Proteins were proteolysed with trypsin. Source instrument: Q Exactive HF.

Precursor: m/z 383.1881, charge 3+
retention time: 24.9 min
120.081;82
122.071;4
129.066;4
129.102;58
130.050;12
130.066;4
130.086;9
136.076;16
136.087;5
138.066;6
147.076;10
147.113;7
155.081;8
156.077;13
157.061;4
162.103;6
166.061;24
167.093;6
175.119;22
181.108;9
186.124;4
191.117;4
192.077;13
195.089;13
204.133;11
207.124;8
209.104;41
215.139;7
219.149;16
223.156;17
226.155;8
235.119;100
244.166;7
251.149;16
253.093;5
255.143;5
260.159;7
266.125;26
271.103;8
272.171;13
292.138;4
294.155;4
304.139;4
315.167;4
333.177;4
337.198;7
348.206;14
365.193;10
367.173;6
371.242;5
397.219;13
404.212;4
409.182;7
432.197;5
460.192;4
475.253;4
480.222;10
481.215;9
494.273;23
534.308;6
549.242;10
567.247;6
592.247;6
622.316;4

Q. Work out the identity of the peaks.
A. 147.076 is y1 +Q; 260.159 is y2 +I; 397.219 is y3 +H; 494.273 is y4 +P; 209.104 is b2 +AH; 266.125 is b3 +G; 365.193 is b4 +V; 480.222 is b5 +D; 567.247 is b6 +S; 129.066 is y1-H2O; 130.050 is y1-NH3; 549.242 is b6-H2O; 367.173 is b8-H2O^2; 181.108 is a2; 337.198 is a4; 294.155 is internal-HGV; 348.206 is internal-PHI; 409.182 is internal-HGVD

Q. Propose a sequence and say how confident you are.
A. AHGVDSSPHIQ - 99%